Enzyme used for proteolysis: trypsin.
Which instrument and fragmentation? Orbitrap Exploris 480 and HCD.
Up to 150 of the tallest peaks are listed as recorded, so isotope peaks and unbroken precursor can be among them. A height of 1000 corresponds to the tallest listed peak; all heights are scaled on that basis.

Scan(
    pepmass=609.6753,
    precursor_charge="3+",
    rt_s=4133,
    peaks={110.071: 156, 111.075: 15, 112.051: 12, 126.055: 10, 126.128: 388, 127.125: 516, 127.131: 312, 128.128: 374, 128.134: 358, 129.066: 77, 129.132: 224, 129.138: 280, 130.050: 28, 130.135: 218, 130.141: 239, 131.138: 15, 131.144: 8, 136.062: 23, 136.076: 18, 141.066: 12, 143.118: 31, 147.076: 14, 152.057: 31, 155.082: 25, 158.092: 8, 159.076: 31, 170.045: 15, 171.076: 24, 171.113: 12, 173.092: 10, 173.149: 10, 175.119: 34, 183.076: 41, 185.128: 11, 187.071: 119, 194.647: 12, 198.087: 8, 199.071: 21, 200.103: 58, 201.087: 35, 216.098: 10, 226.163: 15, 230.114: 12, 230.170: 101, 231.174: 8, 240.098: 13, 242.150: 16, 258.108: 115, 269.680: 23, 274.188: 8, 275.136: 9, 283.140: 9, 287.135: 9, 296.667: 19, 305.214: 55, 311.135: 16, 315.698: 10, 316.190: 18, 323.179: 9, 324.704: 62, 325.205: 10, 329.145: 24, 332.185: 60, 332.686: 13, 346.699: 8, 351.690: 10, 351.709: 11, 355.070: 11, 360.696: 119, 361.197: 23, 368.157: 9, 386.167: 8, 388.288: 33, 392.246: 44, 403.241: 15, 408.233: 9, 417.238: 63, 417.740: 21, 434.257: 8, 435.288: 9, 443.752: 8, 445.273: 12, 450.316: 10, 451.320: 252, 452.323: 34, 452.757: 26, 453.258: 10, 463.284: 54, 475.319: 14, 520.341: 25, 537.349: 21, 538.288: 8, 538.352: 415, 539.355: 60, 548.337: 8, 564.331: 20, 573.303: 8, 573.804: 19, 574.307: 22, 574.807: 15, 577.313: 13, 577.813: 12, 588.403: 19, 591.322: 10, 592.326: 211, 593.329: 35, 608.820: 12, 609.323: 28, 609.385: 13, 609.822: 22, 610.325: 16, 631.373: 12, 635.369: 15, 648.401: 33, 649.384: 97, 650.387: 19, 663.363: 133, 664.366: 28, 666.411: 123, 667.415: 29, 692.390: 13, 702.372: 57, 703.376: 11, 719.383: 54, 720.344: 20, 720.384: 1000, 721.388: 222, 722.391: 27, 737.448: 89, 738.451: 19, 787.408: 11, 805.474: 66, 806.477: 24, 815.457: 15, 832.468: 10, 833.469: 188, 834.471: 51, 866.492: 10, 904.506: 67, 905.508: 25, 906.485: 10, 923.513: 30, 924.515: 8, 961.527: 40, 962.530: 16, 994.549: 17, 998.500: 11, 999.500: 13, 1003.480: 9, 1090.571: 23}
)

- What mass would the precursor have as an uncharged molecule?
  Take the m/z, subtract 1.00728, multiply what remains by 3, and you get 1826.004 Da.

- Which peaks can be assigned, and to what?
  reporter 126.13, reporter 127.13, reporter 127.13, reporter 128.13, reporter 128.13, internal-AG 129.07, reporter 129.13, reporter 129.14, reporter 130.14, reporter 130.14, reporter 131.14, reporter 131.14, internal-GI-CO 143.12, internal-GE-CO 159.08, internal-GI 171.11, internal-AE-CO 173.09, internal-AE-H2O 183.08, internal-IA 185.13, internal-GE 187.07, internal-QS-H2O 198.09, internal-AQ 200.10, internal-AE 201.09, internal-QS 216.10, y1 2+ 226.16, internal-EAG-H2O 240.10, internal-AGI 242.15, internal-EAG 258.11, y2 2+ 269.68, internal-AQS 287.14, whole tag 305.21, internal-EAQ-H2O 311.14, y3-H2O 2+ 324.70, y3-H2O 2+ 13C 325.21, internal-EAQ 329.15, internal-GEAQ 386.17, b1 392.25, a2 435.29, b2-H2O 445.27, y1 451.32, y1 13C 452.32, b2 463.28, y2-H2O 520.34, y2 538.35, y2 13C 539.36, a3 564.33, b3 592.33, b3 13C 593.33, a4 635.37, y3-H2O 648.40, y3-NH3 649.38, y3-NH3 13C 650.39, b4 663.36, b4 13C 664.37, y3 666.41, y3 13C 667.42, a5 692.39, b5-H2O 702.37, b5-H2O 13C 703.38, b5 720.38, b5 13C 721.39, b5 13C2 722.39, y4 737.45, y4 13C 738.45, a6 805.47, a6 13C 806.48, b6-H2O 815.46, b6 833.47, b6 13C 834.47, y5 866.49, b7 904.51, b7 13C 905.51, y6-NH3 906.49, y6 923.51, y6 13C 924.52, b8 961.53, b8 13C 962.53, y7 994.55, b9 1090.57

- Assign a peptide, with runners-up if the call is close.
  (tmtpro)-SAEAGIAGEAQSK(tmtpro) [0.99]

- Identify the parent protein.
  ATP-dependent RNA helicase DHX29 (DHX29, Q7Z478), residues 27 to 39.